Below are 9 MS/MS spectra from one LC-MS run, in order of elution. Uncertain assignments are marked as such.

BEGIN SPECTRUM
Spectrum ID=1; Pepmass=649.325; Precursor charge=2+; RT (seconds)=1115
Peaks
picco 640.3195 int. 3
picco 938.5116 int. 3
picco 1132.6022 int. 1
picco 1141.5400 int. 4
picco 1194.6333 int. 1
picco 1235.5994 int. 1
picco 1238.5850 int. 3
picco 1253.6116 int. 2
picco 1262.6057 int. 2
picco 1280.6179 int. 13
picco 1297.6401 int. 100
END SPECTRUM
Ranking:
* RPAETNLRHTC	uncertain, 60%
Peak labels: p = 1297.6401; y10 = 1141.5400; b8 = 938.5116; p-H2O^2 = 640.3195

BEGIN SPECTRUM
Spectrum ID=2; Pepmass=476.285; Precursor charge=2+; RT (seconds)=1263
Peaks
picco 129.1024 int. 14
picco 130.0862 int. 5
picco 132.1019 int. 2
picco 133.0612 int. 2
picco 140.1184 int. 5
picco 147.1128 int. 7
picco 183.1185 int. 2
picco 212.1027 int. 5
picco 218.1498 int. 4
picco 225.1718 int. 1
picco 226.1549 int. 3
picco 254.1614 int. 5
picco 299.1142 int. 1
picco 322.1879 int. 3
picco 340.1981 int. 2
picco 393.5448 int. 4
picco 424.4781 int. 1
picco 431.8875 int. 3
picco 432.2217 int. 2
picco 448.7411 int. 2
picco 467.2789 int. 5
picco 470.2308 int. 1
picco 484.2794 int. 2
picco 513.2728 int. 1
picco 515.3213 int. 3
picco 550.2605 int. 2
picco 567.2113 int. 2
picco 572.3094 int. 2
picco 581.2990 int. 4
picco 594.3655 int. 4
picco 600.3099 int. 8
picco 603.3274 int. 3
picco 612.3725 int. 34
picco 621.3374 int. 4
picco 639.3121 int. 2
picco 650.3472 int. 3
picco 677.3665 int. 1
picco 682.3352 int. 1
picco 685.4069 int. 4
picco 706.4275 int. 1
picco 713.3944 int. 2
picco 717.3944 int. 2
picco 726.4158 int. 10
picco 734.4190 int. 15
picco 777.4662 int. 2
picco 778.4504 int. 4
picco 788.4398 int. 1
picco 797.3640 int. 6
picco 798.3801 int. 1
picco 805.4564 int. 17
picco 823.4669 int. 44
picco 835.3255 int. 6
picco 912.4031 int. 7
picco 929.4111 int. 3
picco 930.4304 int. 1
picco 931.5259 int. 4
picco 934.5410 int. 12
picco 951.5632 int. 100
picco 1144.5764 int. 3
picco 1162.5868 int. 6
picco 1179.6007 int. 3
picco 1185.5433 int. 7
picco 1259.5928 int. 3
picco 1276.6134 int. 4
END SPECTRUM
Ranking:
* KPNPPSLAK	secure, 99%
PTMs: none
Organism: Homo sapiens
Stretches of unproven order: P5-S6
Peak labels: p = 951.5632; y8 = 823.4669; y6 = 612.3725; b8 = 805.4564; b7 = 734.4190; y1-H2O = 129.1024; y7 = 726.4158; y1 = 147.1128; p-H2O^2 = 467.2789; y1-NH3 = 130.0862; y2 = 218.1498; b6 = 621.3374; y6-H2O = 594.3655; y5 = 515.3213; b2 = 226.1549; b3-H2O = 322.1879; b6-H2O = 603.3274; b3 = 340.1981; b7-NH3 = 717.3944; a8 = 777.4662; a7 = 706.4275

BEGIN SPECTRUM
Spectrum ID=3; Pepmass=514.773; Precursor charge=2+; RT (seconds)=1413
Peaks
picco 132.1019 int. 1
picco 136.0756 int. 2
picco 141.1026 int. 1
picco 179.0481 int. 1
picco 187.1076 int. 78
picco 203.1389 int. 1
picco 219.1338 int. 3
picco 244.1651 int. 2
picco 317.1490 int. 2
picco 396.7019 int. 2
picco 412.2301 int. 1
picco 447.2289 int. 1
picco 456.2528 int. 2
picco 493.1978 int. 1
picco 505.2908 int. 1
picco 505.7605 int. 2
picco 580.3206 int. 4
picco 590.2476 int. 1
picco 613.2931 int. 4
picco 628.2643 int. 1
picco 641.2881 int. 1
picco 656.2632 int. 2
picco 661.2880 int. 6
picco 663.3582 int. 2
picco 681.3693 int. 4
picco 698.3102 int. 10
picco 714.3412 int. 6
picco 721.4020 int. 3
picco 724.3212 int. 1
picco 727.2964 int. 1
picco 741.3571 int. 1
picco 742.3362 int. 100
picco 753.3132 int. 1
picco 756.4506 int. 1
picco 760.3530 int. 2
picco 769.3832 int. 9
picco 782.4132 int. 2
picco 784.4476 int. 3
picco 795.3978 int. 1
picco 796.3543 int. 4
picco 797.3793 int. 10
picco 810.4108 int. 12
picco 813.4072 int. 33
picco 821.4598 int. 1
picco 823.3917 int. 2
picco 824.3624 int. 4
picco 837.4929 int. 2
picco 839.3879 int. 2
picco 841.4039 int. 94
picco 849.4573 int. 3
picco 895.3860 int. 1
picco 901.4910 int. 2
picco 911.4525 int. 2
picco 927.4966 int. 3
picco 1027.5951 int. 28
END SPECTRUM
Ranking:
* RPASPATETV	probable, 90%
PTMs: none
Organism: Homo sapiens
Stretches of unproven order: R1-S4, P5-A6
Peak labels: b8 = 810.4108; b7 = 681.3693; b6 = 580.3206; y2 = 219.1338; b7-H2O = 663.3582; a8 = 782.4132; b8-H2O^2 = 396.7019; b9 = 911.4525; b9-H2O^2 = 447.2289; b4 = 412.2301

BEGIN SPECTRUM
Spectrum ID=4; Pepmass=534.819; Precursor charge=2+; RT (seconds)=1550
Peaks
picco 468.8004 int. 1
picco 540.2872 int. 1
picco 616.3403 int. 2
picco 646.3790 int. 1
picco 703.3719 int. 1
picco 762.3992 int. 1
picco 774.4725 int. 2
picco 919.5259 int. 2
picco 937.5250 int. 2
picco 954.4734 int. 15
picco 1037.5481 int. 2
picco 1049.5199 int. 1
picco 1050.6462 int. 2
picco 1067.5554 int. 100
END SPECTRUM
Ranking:
* RPHLAAKYL	probable, 90%
PTMs: none
Organism: Homo sapiens
Stretches of unproven order: R1-A6
Peak labels: b7 = 774.4725; b8-H2O = 919.5259; b8 = 937.5250; b6 = 646.3790

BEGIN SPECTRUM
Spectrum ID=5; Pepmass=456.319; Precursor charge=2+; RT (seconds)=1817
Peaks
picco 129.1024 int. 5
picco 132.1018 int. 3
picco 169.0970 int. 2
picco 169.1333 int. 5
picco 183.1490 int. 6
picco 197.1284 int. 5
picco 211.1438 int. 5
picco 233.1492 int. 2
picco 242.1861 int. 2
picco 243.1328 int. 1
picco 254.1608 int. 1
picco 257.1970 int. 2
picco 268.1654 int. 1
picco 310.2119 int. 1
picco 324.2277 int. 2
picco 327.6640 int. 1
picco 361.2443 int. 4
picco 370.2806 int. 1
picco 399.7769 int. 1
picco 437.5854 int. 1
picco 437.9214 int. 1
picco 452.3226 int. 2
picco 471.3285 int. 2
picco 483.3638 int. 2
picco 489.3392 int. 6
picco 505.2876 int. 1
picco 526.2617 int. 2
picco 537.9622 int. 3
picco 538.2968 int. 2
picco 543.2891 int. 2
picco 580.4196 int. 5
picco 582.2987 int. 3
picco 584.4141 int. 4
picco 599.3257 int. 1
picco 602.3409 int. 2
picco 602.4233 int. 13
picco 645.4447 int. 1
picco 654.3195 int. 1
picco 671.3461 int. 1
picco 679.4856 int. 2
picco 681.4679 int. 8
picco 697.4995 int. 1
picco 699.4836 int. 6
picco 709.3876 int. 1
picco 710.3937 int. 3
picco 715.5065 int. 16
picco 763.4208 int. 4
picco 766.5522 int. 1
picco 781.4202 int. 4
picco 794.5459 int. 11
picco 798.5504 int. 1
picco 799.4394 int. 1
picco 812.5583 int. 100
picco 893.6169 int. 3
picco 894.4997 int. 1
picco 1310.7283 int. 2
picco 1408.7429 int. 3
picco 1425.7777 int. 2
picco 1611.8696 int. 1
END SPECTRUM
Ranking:
* VPLLKKTL	secure, 99%
PTMs: none
Organism: Homo sapiens
Stretches of unproven order: none
Peak labels: y7 = 812.5583; y6 = 715.5065; y5 = 602.4233; y7-H2O = 794.5459; internal PLLKKT = 681.4679; y4 = 489.3392; internal PL-CO = 183.1490; b2 = 197.1284; a2 = 169.1333; internal PLLKK = 580.4196; internal PL = 211.1438; y3 = 361.2443; y5-H2O = 584.4141; y1 = 132.1018; internal PLL = 324.2277; internal LK = 242.1861; internal LLKK = 483.3638; internal PLLK = 452.3226; y2 = 233.1492; internal KK = 257.1970; y4-H2O = 471.3285; b6 = 679.4856; internal LKK = 370.2806; b3 = 310.2119; y6-H2O = 697.4995

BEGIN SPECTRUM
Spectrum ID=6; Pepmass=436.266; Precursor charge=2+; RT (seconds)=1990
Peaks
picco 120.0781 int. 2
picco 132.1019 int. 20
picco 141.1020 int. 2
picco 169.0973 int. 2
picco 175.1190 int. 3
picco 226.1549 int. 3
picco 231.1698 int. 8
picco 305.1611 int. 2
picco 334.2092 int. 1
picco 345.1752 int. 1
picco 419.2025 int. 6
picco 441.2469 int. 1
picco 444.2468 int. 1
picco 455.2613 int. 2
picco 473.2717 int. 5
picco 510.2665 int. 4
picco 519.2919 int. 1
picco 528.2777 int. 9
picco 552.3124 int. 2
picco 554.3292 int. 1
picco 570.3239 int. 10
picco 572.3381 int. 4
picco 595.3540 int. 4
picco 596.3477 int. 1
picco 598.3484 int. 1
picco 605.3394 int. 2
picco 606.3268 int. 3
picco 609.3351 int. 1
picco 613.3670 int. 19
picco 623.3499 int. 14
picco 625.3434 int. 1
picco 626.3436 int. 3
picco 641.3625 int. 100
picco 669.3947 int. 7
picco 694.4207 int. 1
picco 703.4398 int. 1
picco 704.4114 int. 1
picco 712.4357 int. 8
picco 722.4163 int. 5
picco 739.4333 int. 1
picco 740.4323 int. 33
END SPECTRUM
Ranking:
* KPQSSLVI	favoured, 65%
* APKGSSLVL	outside chance, 20%
Different peptides fit this precursor.
Peak labels (top candidate): b6 = 641.3625; b7 = 740.4323; y1 = 132.1019; a6 = 613.3670; b6-H2O = 623.3499; b5 = 528.2777; a7 = 712.4357; y2 = 231.1698; b7-H2O = 722.4163; b5-H2O = 510.2665; b2 = 226.1549; b4 = 441.2469

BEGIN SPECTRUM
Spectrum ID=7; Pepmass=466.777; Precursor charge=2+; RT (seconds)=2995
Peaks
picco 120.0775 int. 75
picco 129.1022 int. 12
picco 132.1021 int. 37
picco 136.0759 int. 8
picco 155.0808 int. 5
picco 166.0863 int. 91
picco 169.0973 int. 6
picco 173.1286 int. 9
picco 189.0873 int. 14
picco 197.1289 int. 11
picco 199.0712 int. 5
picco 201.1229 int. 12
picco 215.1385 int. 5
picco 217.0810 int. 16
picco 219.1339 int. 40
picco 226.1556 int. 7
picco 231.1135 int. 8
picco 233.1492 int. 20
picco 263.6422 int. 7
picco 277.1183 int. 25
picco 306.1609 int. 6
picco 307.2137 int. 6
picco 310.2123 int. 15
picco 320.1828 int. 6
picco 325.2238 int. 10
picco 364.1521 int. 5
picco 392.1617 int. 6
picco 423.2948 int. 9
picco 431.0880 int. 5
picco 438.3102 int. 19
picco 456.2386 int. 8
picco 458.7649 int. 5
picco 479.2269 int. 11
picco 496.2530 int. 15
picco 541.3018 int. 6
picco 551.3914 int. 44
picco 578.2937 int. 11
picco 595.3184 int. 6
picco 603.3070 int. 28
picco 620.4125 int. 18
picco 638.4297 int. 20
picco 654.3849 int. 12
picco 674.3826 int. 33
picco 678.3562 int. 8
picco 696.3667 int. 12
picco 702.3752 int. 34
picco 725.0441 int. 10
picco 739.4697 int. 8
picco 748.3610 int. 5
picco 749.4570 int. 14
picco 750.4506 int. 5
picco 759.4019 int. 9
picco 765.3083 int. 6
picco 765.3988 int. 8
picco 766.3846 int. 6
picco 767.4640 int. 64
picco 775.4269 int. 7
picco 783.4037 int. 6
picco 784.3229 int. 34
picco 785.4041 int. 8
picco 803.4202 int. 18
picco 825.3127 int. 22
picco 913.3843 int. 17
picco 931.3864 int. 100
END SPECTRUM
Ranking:
* KPVLLSEF	secure, 99%
PTMs: none
Organism: Homo sapiens
Stretches of unproven order: K1-P2
Peak labels: y1 = 166.0863; b7 = 767.4640; b5 = 551.3914; y2-H2O = 277.1183; b6 = 638.4297; b4 = 438.3102; b6-H2O = 620.4125; internal PVL = 310.2123; b7-H2O = 749.4570; b3 = 325.2238; internal PVLL = 423.2948; a7 = 739.4697; b2 = 226.1556; b3-H2O = 307.2137; y3-H2O = 364.1521

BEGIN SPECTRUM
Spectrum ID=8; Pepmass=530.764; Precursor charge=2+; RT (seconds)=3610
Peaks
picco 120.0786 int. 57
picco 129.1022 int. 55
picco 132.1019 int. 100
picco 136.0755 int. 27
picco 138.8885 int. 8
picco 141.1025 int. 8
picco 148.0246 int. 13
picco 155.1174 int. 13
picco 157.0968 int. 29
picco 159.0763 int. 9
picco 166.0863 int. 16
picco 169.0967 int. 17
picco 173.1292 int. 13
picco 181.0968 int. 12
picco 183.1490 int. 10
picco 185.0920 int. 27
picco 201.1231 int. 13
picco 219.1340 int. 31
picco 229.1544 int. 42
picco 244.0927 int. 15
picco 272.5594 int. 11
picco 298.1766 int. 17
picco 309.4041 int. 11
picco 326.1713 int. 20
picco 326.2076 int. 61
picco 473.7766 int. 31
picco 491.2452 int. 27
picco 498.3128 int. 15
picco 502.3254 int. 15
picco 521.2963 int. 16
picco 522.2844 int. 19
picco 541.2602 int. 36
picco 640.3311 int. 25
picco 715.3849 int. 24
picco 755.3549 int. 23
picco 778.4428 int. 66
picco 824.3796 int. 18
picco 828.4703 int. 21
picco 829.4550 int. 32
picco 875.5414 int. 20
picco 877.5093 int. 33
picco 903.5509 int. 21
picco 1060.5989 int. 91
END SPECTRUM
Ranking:
* SPLDQVDSSL	secure, 99%
PTMs: none
Organism: Homo sapiens
Stretches of unproven order: S1-P2, D4-Q5
Peak labels: y1 = 132.1019; b5 = 541.2602; y2 = 219.1340; a2 = 157.0968; b2 = 185.0920; b6 = 640.3311; b7 = 755.3549; internal PLD = 326.1713; b8-H2O = 824.3796; b3 = 298.1766; y2-H2O = 201.1231

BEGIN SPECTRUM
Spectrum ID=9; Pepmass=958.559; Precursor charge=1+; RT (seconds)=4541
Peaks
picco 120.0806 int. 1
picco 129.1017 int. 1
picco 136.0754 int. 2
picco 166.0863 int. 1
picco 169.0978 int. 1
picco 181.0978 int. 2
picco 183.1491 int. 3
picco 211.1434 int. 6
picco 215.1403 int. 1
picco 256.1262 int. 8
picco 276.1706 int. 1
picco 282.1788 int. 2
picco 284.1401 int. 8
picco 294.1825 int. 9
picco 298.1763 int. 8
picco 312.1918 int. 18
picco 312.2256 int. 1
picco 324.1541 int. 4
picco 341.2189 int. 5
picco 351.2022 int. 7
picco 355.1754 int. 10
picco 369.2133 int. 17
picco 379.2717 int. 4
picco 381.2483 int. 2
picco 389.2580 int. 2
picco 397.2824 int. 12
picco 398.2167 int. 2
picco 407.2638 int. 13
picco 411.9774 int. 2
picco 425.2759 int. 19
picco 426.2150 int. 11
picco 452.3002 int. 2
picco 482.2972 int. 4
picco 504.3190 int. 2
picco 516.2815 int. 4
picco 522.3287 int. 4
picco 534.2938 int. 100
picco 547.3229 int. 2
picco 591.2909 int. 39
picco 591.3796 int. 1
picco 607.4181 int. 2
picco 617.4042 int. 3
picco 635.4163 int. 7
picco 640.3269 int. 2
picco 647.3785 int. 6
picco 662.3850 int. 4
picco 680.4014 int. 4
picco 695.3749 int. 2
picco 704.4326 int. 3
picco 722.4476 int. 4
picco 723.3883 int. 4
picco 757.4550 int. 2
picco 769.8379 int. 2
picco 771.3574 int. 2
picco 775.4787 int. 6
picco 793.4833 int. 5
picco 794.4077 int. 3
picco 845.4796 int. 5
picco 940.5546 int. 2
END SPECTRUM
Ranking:
* LPTIPLSAF	secure, 99%
PTMs: none
Organism: Homo sapiens
Stretches of unproven order: none
Peak labels: y5 = 534.2938; b4 = 425.2759; b3 = 312.1918; internal PLSA = 369.2133; b4-H2O = 407.2638; a4 = 397.2824; internal PLS = 298.1763; b6 = 635.4163; b2 = 211.1434; y6 = 647.3785; b8-H2O = 775.4787; b8 = 793.4833; y8 = 845.4796; b7 = 722.4476; y5-H2O = 516.2815; b5 = 522.3287; y3 = 324.1541; a2 = 183.1491; b7-H2O = 704.4326; b6-H2O = 617.4042; p-H2O = 940.5546; b5-H2O = 504.3190; a6 = 607.4181; internal TI = 215.1403; F immonium = 120.0806; y1 = 166.0863

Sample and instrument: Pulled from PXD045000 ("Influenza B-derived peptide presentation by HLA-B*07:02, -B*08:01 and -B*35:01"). This sample is of Homo sapiens origin. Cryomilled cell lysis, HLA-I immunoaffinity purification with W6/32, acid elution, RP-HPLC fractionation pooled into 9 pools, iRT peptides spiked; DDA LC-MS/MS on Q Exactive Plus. The peptides were analyzed without enzymatic digestion.